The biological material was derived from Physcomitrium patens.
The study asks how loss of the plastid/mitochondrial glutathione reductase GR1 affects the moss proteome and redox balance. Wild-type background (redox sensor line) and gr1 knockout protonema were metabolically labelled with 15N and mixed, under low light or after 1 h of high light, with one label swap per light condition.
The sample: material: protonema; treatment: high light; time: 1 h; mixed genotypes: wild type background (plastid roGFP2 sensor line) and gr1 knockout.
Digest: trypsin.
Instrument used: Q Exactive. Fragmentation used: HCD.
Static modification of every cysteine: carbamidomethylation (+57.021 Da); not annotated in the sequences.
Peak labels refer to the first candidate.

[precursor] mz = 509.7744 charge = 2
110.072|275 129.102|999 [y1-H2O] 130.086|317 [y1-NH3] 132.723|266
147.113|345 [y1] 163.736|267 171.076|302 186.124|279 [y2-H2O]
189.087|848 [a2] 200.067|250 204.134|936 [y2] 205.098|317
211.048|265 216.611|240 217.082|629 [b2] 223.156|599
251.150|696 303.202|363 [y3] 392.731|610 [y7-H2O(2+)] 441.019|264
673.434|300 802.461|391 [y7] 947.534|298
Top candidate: SEEKELVGK
Confidence: 0.99
Elemental formula: C43H75N11O17
Precursor error: +0.0 ppm
Cleavages seen: 4 of 8
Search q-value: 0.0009
Protein's organism: Physcomitrium patens
Residues whose order the peaks leave open: S1-E2, E3-L6